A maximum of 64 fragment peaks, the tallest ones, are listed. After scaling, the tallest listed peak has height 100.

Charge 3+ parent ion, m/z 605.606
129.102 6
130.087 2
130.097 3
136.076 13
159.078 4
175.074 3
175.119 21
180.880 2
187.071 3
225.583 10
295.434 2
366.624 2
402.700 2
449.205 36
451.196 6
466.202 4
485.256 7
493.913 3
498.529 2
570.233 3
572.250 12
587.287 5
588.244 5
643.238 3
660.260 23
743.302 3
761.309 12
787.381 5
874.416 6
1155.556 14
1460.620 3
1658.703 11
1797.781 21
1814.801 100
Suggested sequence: RGSEDDTYSSSQGNRR [90%]
Modified residues: none; Calculated mass: 1813.7939 Da; Explained intensity: 61%; Bonds covered: 4 of 15; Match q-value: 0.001; Residues whose order the peaks leave open: G2-D6, Y8-R15
Peaks accounted for: 1814.801 -> prec, 660.260 -> b6, 175.119 -> y1, 1155.556 -> y10, 136.076 -> imm. Y, 761.309 -> b7, 1658.703 -> y15, 485.256 -> y4-NH3, 874.416 -> y8-NH3, 787.381 -> y7-NH3, 743.302 -> b7-H2O, 643.238 -> b6-NH3

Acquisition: Organisms in this study: Chlamydomonas reinhardtii and Saccharomyces cerevisiae. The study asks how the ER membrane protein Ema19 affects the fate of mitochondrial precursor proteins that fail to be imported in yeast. The sample: material: cell lysate; medium: full medium with 2% glucose; extract: GFP-Trap co-immunoprecipitation, on-bead tryptic digest. Enzymatic digestion was performed using trypsin. The instrument in this experiment was Q Exactive HF. Where isotope peaks gave a fragment's charge, it was converted to its singly charged m/z.